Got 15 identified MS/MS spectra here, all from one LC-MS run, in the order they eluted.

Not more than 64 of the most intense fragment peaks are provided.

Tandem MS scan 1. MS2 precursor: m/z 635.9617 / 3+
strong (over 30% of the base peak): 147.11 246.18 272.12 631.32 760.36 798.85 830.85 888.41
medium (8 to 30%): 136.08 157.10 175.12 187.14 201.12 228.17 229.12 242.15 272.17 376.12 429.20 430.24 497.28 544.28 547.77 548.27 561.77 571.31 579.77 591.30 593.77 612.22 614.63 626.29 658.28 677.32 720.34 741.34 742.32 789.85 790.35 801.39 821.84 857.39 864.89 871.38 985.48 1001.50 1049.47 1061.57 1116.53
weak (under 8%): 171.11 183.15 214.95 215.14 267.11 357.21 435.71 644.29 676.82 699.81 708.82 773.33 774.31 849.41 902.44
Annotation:
- 147.11: y1
- 246.18: y2
- 591.30: y5
- 720.34: y6
- 857.39: y7
- 429.20: y7^2
- 171.11: b2
- 801.39: b7
- 902.44: b8
- 1049.47: b9
- 593.77: b10^2
- 658.28: b11^2
- 708.82: b12^2
- 773.33: b13^2
- 830.85: b14^2
- 228.17: y2-H2O
- 985.48: b9-CH4SO
- 699.81: b12-H2O^2
- 821.84: b14-H2O^2
- 871.38: b15-H2O^2
- 614.63: parent-CH4SO^3
Assignment: LGLMRDDTM[Oxidation]HETEDVK
Confidence in the match: very strong
Alternatives: none
Mods: oxidation on M9
Elemental formula: C77H128N22O30S2
Mass error: +1.3 ppm
Share of listed intensity explained: 38%
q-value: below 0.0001
Observed mass: 1904.863 Da
Residues the ladder does not order: L1-G2, L3-D7

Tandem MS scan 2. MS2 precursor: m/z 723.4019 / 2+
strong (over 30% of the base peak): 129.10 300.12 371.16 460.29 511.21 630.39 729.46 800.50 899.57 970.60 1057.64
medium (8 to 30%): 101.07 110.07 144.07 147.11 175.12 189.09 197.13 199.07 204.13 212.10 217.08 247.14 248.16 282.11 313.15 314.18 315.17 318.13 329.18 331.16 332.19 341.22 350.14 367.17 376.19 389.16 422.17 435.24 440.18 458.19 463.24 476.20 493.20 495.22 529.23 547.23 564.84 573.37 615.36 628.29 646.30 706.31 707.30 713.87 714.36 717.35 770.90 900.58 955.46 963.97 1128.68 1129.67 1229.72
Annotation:
- 147.11: y1
- 204.13: y2
- 332.19: y3
- 460.29: y4
- 573.37: y5
- 630.39: y6
- 729.46: y7
- 800.50: y8
- 899.57: y9
- 970.60: y10
- 1057.64: y11
- 1128.68: y12
- 564.84: y12^2
- 1229.72: y13
- 615.36: y13^2
- 217.08: b2
- 318.13: b3
- 389.16: b4
- 476.20: b5
- 547.23: b6
- 646.30: b7
- 129.10: y1-H2O
- 314.18: y3-H2O
- 315.17: y3-NH3
- 199.07: b2-H2O
- 300.12: b3-H2O
- 371.16: b4-H2O
- 458.19: b5-H2O
- 529.23: b6-H2O
- 628.29: b7-H2O
- 189.09: a2
- 329.18: internal ASAV
- 341.22: internal AVAV
- 101.07: imm(Q)
Assignment: DTTASAVAVGLKQGK
Confidence in the match: very strong
Alternatives: none
Mods: none
Elemental formula: C61H108N18O22
Mass error: +0.5 ppm
Share of listed intensity explained: 67%
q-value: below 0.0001
Observed mass: 1444.789 Da
Residues the ladder does not order: D1-T2

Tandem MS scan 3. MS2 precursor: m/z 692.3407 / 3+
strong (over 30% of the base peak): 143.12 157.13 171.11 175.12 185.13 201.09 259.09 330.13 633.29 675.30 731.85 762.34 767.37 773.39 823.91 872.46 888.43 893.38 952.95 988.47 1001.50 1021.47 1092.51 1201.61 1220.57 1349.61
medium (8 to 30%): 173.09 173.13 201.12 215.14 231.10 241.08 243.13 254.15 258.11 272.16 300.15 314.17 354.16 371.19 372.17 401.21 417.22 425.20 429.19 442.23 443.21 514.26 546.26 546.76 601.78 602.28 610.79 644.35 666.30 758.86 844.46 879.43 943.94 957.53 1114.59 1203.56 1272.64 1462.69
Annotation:
- 175.12: y1
- 417.22: y3
- 546.26: y4
- 633.29: y5
- 762.34: y6
- 893.38: y7
- 1021.47: y8
- 1092.51: y9
- 546.76: y9^2
- 1220.57: y10
- 610.79: y10^2
- 1349.61: y11
- 675.30: y11^2
- 1462.69: y12
- 731.85: y12^2
- 767.37: y13^2
- 823.91: y14^2
- 888.43: y15^2
- 952.95: y16^2
- 988.47: y17^2
- 171.11: b2
- 300.15: b3
- 429.19: b4
- 601.78: y10-H2O^2
- 602.28: y10-NH3^2
- 666.30: y11-H2O^2
- 758.86: y13-NH3^2
- 879.43: y15-H2O^2
- 943.94: y16-H2O^2
- 143.12: a2
- 272.16: a3
- 157.13: internal LA-CO
- 173.09: internal AE-CO
- 185.13: internal LA
- 201.09: internal AE
- 215.14: internal EL-CO
- 231.10: internal EE-CO
- 241.08: internal EE-H2O
- 243.13: internal EL
- 258.11: internal EQ
- 259.09: internal EE
- 314.17: internal ELA
- 330.13: internal AEE
- 354.16: internal EEL-H2O
- 371.19: internal LEQ
- 372.17: internal EEL
- 442.23: internal ALEQ
- 443.21: internal AEEL
Assignment: VAEELALEQAKMESENQR
Confidence in the match: very strong
Alternatives: none
Mods: none
Elemental formula: C85H143N25O33S
Mass error: +0.1 ppm
Share of listed intensity explained: 80%
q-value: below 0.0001
Observed mass: 2074.000 Da
Residues the ladder does not order: N16-Q17

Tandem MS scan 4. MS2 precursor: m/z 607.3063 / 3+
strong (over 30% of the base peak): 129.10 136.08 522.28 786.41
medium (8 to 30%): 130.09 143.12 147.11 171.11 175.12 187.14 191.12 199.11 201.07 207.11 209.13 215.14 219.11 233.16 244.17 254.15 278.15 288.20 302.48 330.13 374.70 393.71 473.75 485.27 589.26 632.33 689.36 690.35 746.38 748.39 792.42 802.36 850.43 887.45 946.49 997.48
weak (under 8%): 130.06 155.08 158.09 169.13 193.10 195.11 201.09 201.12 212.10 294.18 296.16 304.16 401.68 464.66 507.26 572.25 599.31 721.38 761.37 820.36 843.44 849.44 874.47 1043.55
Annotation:
- 175.12: y1
- 288.20: y2
- 632.33: y5
- 689.36: y6
- 786.41: y7
- 393.71: y7^2
- 887.45: y8
- 572.25: b4
- 820.36: b6
- 158.09: y1-NH3
- 802.36: b6-H2O
- 401.68: b6-H2O^2
- 201.07: a1
Assignment: C[Nethylmaleimide]KSQFTITPGSEQIR
Confidence in the match: very strong
Alternatives: none
Mods: N-ethylmaleimide on C1
Elemental formula: C78H126N22O26S
Mass error: +2.0 ppm
Share of listed intensity explained: 24%
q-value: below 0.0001
Observed mass: 1818.897 Da
Residues the ladder does not order: C1-Q4, F5-T6, S11-Q13

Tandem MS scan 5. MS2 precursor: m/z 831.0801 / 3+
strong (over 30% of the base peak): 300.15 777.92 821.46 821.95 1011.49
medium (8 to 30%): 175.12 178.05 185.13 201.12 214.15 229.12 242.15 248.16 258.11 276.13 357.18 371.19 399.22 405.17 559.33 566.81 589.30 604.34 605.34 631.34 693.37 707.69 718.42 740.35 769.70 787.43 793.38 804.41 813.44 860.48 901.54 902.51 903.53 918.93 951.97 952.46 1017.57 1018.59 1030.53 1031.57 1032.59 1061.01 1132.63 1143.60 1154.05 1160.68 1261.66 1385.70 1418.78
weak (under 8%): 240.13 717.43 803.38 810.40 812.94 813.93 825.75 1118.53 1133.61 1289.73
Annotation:
- 248.16: y2
- 589.30: y4
- 803.38: y13^2
- 918.93: y16^2
- 1011.49: y18^2
- 1061.01: y19^2
- 1118.53: y20^2
- 1154.05: y21^2
- 769.70: y21^3
- 793.38: y22^3
- 185.13: b2
- 371.19: b4
- 951.97: b19^2
- 952.46: b19^2 13C
Assignment: LAADVGKGSSQREFNGLGDC[Nethylmaleimide]LTK
Confidence in the match: strong
Alternatives: none
Mods: N-ethylmaleimide on C20
Elemental formula: C105H171N31O37S
Mass error: +0.5 ppm
Share of listed intensity explained: 21%
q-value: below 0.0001
Observed mass: 2490.218 Da
Residues the ladder does not order: G6-K7, G8-S10, Q11-D19, C20-L21, T22-K23

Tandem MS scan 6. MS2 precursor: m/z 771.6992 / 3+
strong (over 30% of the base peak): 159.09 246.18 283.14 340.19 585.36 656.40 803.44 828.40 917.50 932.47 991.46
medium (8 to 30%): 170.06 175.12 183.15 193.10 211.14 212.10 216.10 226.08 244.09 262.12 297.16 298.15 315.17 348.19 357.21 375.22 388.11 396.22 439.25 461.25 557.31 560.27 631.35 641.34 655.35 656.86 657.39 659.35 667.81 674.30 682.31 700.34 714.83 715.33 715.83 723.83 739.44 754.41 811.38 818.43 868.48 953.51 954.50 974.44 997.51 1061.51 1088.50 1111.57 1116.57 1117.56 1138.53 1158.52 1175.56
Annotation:
- 246.18: y2
- 375.22: y3
- 585.36: y5
- 656.40: y6
- 803.44: y7
- 932.47: y8
- 1061.51: y9
- 1175.56: y10
- 700.34: b6
- 828.40: b8
- 991.46: b9
- 1138.53: b10
- 357.21: y3-H2O
- 868.48: y8-CH4SO
- 1111.57: y10-CH4SO
- 1158.52: y10-NH3
- 298.15: b2-NH3
- 811.38: b8-NH3
- 974.44: b9-NH3
- 682.31: b12-H2O^2
- 183.15: internal PI-CO
- 211.14: internal PI
- 216.10: internal NE-CO
- 226.08: internal NE-H2O
- 244.09: internal NE
- 262.12: internal FN
- 340.19: internal PIE
- 439.25: internal PIEV
- 159.09: imm(W)
Assignment: WKAANEAGYFNEEM[Oxidation]APIEVK
Confidence in the match: very strong
Alternatives: none
Mods: oxidation on M14
Elemental formula: C104H153N25O33S
Mass error: -1.1 ppm
Share of listed intensity explained: 58%
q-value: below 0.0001
Observed mass: 2312.076 Da
Residues the ladder does not order: W1-E6, A7-G8, P16-I17, V19-K20

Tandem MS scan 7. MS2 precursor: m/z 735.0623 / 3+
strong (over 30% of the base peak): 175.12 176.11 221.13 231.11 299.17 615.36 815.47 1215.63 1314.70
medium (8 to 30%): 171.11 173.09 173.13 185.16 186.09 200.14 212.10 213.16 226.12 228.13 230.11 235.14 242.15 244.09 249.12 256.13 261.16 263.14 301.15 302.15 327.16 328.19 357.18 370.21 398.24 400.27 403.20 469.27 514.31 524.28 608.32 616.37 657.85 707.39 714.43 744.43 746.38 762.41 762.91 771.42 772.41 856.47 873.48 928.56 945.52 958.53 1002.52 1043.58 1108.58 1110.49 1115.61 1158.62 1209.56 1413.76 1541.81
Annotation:
- 175.12: y1
- 400.27: y3
- 514.31: y4
- 615.36: y5
- 714.43: y6
- 815.47: y7
- 928.56: y8
- 1043.58: y9
- 1215.63: y11
- 608.32: y11^2
- 1314.70: y12
- 657.85: y12^2
- 1413.76: y13
- 707.39: y13^2
- 1541.81: y14
- 771.42: y14^2
- 856.47: y16^2
- 249.12: b2
- 762.41: y14-H2O^2
- 762.91: y14-NH3^2
- 231.11: b2-H2O
- 302.15: b3-H2O
- 403.20: b4-H2O
- 221.13: a2
- 171.11: internal GI
- 173.09: internal TA
- 200.14: internal QV-CO
- 212.10: internal NP
- 228.13: internal QV
- 230.11: internal TAG
- 242.15: internal IQ
- 299.17: internal GIQ
- 301.15: internal ATAG
- 370.21: internal AGIQ
- 398.24: internal GIQV
Assignment: FTATAGIQVVGDDLTVTNPKR
Confidence in the match: very strong
Alternatives: none
Mods: none
Elemental formula: C96H159N27O32
Mass error: +0.3 ppm
Share of listed intensity explained: 67%
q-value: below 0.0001
Observed mass: 2202.165 Da
Residues the ladder does not order: F1-T2, A3-A5, G6-I7, G11-D12, P19-K20

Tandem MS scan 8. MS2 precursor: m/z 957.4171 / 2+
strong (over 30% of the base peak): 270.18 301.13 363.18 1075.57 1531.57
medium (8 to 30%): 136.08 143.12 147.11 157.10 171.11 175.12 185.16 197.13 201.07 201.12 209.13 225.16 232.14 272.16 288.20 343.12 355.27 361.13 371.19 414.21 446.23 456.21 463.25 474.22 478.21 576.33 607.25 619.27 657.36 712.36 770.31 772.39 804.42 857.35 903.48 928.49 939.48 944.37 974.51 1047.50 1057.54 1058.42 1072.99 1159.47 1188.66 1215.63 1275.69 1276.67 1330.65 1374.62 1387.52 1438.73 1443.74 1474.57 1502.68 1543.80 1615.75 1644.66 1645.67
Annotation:
- 175.12: y1
- 232.14: y2
- 363.18: y3
- 478.21: y4
- 607.25: y5
- 770.31: y6
- 857.35: y7
- 944.37: y8
- 1058.42: y9
- 1159.47: y10
- 1387.52: y11
- 1474.57: y12
- 1531.57: y13
- 1644.66: y14
- 157.10: b2
- 270.18: b3
- 143.12: internal GL-CO
- 171.11: internal GL
- 136.08: imm(Y)
- 1645.67: y14 13C
Assignment: VGLIGSC[Nethylmaleimide]TNSSYEDMGR
Confidence in the match: strong
Alternatives: none
Mods: N-ethylmaleimide on C7
Elemental formula: C78H124N22O30S2
Mass error: -5.2 ppm
Share of listed intensity explained: 45%
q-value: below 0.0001
Observed mass: 1912.820 Da
Residues the ladder does not order: V1-G2

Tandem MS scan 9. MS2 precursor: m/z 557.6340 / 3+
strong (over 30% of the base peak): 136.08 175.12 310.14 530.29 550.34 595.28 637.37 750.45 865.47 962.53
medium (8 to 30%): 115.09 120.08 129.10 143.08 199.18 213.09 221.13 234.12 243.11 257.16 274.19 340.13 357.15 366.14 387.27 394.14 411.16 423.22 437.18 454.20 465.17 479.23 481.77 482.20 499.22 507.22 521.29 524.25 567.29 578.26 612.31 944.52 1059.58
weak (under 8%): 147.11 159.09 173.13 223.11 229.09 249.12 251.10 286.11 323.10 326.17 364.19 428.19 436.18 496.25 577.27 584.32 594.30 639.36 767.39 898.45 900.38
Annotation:
- 175.12: y1
- 274.19: y2
- 387.27: y3
- 550.34: y4
- 637.37: y5
- 750.45: y6
- 865.47: y7
- 962.53: y8
- 481.77: y8^2
- 1059.58: y9
- 530.29: y9^2
- 143.08: b2
- 428.19: b5
- 499.22: b6
- 612.31: b7
- 257.16: y2-NH3
- 944.52: y8-H2O
- 521.29: y9-H2O^2
- 411.16: b5-NH3
- 482.20: b6-NH3
- 594.30: b7-H2O
- 595.28: b7-NH3
- 115.09: a2
- 584.32: a7
- 213.09: internal PD
- 223.11: internal SY-CO
- 229.09: internal NN
- 243.11: internal NGA
- 251.10: internal SY
- 286.11: internal NNG
- 310.14: internal PPD
- 326.17: internal PDL
- 357.15: internal ANNG
- 364.19: internal LSY
- 423.22: internal LPPD
- 136.08: imm(Y)
Assignment: AANNGALPPDLSYIVR
Confidence in the match: very strong
Alternatives: none
Mods: none
Elemental formula: C74H119N21O23
Mass error: +0.8 ppm
Share of listed intensity explained: 74%
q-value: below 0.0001
Observed mass: 1669.880 Da
Residues the ladder does not order: N3-G5

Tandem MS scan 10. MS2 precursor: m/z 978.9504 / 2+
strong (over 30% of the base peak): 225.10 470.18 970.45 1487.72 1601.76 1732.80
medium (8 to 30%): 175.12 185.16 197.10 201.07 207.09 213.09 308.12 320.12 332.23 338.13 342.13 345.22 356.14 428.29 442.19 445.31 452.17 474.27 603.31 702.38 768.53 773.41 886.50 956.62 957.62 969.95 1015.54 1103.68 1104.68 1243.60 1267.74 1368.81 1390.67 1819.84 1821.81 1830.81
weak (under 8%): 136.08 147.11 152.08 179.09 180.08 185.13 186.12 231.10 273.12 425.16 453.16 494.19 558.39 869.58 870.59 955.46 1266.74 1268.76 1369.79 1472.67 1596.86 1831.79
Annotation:
- 175.12: y1
- 345.22: y3
- 474.27: y4
- 603.31: y5
- 702.38: y6
- 773.41: y7
- 886.50: y8
- 1015.54: y9
- 1243.60: y10
- 1390.67: y11
- 1487.72: y12
- 1601.76: y13
- 1732.80: y14
- 1819.84: y15
- 225.10: b2
- 356.14: b3
- 470.18: b4
- 207.09: b2-H2O
- 338.13: b3-H2O
- 452.17: b4-H2O
- 197.10: a2
- 442.19: a4
- 969.95: parent-H2O^2
- 970.45: parent-NH3^2
- 185.13: internal IA
Assignment: HSMNPFC[Nethylmaleimide]EIAVEEAVR
Confidence in the match: very strong
Alternatives: none
Mods: N-ethylmaleimide on C7
Elemental formula: C84H129N23O27S2
Mass error: -0.4 ppm
Share of listed intensity explained: 63%
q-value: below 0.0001
Observed mass: 1955.886 Da
Residues the ladder does not order: A14-V15

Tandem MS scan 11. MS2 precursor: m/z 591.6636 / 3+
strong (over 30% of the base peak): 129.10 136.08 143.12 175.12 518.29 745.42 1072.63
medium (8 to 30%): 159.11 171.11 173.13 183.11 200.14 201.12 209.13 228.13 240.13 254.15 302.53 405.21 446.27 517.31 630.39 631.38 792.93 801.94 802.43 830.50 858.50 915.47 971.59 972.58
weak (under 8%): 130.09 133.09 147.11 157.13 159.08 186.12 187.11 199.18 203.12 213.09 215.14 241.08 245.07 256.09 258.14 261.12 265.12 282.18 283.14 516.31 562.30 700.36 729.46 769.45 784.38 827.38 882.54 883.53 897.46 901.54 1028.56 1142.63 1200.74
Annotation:
- 175.12: y1
- 405.21: y3
- 518.29: y4
- 631.38: y5
- 745.42: y6
- 858.50: y7
- 971.59: y8
- 1072.63: y9
- 1200.74: y10
- 801.94: y14^2
- 171.11: b2
- 228.13: b3
- 915.47: b9
- 1028.56: b10
- 792.93: y14-H2O^2
- 784.38: b8-H2O
- 897.46: b9-H2O
- 143.12: a2
- 200.14: a3
- 159.08: internal GT
- 215.14: internal TL
- 240.13: internal EK-H2O
- 245.07: internal DE
- 258.14: internal EK
Assignment: GIGTDEKTLINILTER
Confidence in the match: very strong
Alternatives: none
Mods: none
Elemental formula: C76H133N21O27
Mass error: +0.6 ppm
Share of listed intensity explained: 54%
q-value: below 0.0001
Observed mass: 1771.969 Da
Residues the ladder does not order: G1-I2, T4-E6, T14-E15
Likely co-fragmented peptide: ISVMGGEQAATVLATVAR (3+), giving b2 201.12, y4 446.27, y5 517.31, y6 630.39, y7 729.46, y8 830.50, y10 972.58

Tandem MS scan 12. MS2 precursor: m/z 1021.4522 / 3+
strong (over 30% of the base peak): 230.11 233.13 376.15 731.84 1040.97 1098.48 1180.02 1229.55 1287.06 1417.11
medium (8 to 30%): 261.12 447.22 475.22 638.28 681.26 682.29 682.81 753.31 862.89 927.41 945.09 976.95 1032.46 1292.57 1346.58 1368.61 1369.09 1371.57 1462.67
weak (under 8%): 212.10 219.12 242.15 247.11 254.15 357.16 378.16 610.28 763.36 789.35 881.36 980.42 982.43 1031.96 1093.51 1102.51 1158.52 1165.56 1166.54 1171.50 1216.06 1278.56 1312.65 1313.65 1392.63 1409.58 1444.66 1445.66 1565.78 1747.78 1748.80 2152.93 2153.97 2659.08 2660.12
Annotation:
- 681.26: y4
- 1462.67: y12
- 731.84: y12^2
- 789.35: y13^2
- 862.89: y14^2
- 927.41: y15^2
- 976.95: y16^2
- 1040.97: y17^2
- 1098.48: y18^2
- 1180.02: y19^2
- 1229.55: y20^2
- 1287.06: y21^2
- 1417.11: y23^2
- 230.11: b2
- 1346.58: y11-NH3
- 1444.66: y12-H2O
- 1031.96: y17-H2O^2
- 1032.46: y17-NH3^2
- 1171.50: y19-NH3^2
- 1278.56: y21-NH3^2
- 212.10: b2-H2O
- 233.13: internal PY-CO
- 261.12: internal PY
- 376.15: internal PYD
- 475.22: internal PYDV
- 638.28: internal PYDVY
- 753.31: internal PYDVYD
- 1445.66: y12-H2O 13C
Assignment: TQPYDVYDQVEFDVPIGSRGDC[Nethylmaleimide]YDR
Confidence in the match: very strong
Alternatives: none
Mods: N-ethylmaleimide on C22
Elemental formula: C134H192N34O47S
Mass error: -1.7 ppm
Share of listed intensity explained: 73%
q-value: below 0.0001
Observed mass: 3061.335 Da
Residues the ladder does not order: T1-Q2, P3-Y4, V14-D21, C22-R25

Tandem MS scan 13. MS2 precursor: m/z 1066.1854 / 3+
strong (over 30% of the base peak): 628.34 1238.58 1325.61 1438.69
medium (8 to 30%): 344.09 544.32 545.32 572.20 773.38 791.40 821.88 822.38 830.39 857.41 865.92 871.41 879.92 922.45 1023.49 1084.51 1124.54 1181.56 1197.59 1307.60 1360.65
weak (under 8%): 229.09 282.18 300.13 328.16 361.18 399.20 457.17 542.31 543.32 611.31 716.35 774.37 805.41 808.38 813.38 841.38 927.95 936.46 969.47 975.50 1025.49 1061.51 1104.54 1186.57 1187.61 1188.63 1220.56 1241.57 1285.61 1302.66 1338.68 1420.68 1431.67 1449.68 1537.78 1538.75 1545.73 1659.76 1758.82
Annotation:
- 361.18: y3
- 628.34: y6
- 791.40: y7
- 922.45: y8
- 1023.49: y9
- 1124.54: y10
- 1181.56: y11
- 1238.58: y12
- 1325.61: y13
- 1438.69: y14
- 344.09: b2
- 457.17: b3
- 572.20: b4
- 841.38: b6
- 969.47: b7
- 1084.51: b8
- 1197.59: b9
- 1360.65: b10
- 1431.67: b11
- 716.35: b11^2
- 1545.73: b12
- 773.38: b12^2
- 1659.76: b13
- 830.39: b13^2
- 879.92: b14^2
- 936.46: b15^2
- 611.31: y6-NH3
- 774.37: y7-NH3
- 1220.56: y12-H2O
- 1307.60: y13-H2O
- 1420.68: y14-H2O
- 821.88: b13-NH3^2
- 871.41: b14-NH3^2
- 927.95: b15-NH3^2
- 229.09: internal NN
- 300.13: internal ANN
- 328.16: internal NNV
- 399.20: internal ANNV
- 822.38: b13-NH3^2 13C
Assignment: C[Nethylmaleimide]DIDIRKDLYANNVLSGGTTMYPGIADR
Confidence in the match: very strong
Alternatives: none
Mods: N-ethylmaleimide on C1
Elemental formula: C137H218N38O46S2
Mass error: +0.5 ppm
Share of listed intensity explained: 80%
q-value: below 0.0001
Observed mass: 3195.534 Da
Residues the ladder does not order: C1-D2, I5-R6, P23-I25, A26-R28

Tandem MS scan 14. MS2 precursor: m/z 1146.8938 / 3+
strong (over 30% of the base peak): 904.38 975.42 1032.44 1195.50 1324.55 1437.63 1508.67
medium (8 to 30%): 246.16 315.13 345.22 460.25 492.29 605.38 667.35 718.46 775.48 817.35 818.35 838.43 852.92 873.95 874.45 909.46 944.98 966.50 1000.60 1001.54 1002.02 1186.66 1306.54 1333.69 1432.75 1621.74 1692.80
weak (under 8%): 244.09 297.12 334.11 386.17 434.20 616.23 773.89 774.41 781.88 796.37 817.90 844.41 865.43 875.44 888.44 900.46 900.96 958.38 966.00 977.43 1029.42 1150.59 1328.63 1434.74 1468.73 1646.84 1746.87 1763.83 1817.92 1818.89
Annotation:
- 246.16: y2
- 345.22: y3
- 460.25: y4
- 817.35: y6
- 904.38: y7
- 975.42: y8
- 1032.44: y9
- 1195.50: y10
- 1324.55: y11
- 1437.63: y12
- 1508.67: y13
- 1621.74: y14
- 1692.80: y15
- 1763.83: y16
- 492.29: b5
- 605.38: b6
- 718.46: b7
- 775.48: b8
- 1000.60: b11
- 1186.66: b13
- 1333.69: b14
- 667.35: b14^2
- 1432.75: b15
- 773.89: b16^2
- 838.43: b17^2
- 1746.87: b18
- 873.95: b18^2
- 1817.92: b19
- 909.46: b19^2
- 966.00: b20^2
- 958.38: y8-NH3
- 1306.54: y11-H2O
- 865.43: b18-NH3^2
- 900.46: b19-H2O^2
- 900.96: b19-NH3^2
- 244.09: internal NE
- 297.12: internal NEA-H2O
- 315.13: internal NEA
- 334.11: internal GEM[Oxidation]
- 386.17: internal NEAA
- 874.45: b18^2 13C
- 966.50: b20^2 13C
Assignment: ILGAHILGPGAGEM[Oxidation]VNEAALALEYGASC[Nethylmaleimide]EDVAR
Confidence in the match: very strong
Alternatives: none
Mods: oxidation on M14 and N-ethylmaleimide on C28
Elemental formula: C148H236N40O50S2
Mass error: +0.0 ppm
Share of listed intensity explained: 84%
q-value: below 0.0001
Observed mass: 3437.660 Da
Residues the ladder does not order: I1-H5, P9-A11, G12-E13, C28-E29, A32-R33

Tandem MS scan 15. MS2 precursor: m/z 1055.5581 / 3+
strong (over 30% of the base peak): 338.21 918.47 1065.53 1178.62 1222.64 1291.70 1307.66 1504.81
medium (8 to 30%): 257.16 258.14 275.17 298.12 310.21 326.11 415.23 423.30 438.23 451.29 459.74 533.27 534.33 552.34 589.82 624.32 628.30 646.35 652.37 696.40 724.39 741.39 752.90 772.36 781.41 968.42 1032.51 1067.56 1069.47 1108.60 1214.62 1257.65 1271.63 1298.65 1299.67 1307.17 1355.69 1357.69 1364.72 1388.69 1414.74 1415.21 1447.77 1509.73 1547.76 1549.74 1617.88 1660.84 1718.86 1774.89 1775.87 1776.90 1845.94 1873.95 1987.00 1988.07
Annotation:
- 275.17: y2
- 438.23: y3
- 652.37: y5
- 781.41: y6
- 918.47: y7
- 459.74: y7^2
- 1065.53: y8
- 533.27: y8^2
- 1178.62: y9
- 589.82: y9^2
- 1291.70: y10
- 646.35: y10^2
- 1447.77: y12
- 724.39: y12^2
- 1504.81: y13
- 752.90: y13^2
- 1617.88: y14
- 1845.94: y15
- 1271.63: y21^2
- 1307.17: y22^2
- 1357.69: y23^2
- 338.21: b3
- 451.29: b4
- 552.34: b5
- 1108.60: b10
- 1222.64: b11
- 1547.76: b13
- 1660.84: b14
- 1774.89: b16
- 1873.95: b17
- 1987.00: b18
- 1307.66: b23^2
- 257.16: y2-H2O
- 258.14: y2-NH3
- 534.33: b5-H2O
- 1298.65: b23-H2O^2
- 1355.69: b24-NH3^2
- 310.21: a3
- 423.30: a4
- 298.12: internal PC[Nethylmaleimide]-CO
- 326.11: internal PC[Nethylmaleimide]
Assignment: [Gln->pyro-Glu]-QLLLTADDRVNPC[Nethylmaleimide]IGGVILFHETLYQK
Confidence in the match: very strong
Alternatives: none
Mods: cyclisation to pyroglutamate on the N-terminus and N-ethylmaleimide on C13
Elemental formula: C144H226N36O42S
Mass error: +4.7 ppm
Share of listed intensity explained: 78%
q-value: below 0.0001
Observed mass: 3163.652 Da
Residues the ladder does not order: Q1-L3, D7-V10, Q26-K27

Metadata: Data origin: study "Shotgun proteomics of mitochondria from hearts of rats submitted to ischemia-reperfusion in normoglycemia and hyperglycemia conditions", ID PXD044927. Sample origin: Rattus norvegicus. The sample: material: cardiac mitochondria; treatment: ex vivo ischemia-reperfusion; medium: hyperglycemic Krebs-Henseleit buffer. Cleaved with trypsin. Instrument of acquisition: Q Exactive HF.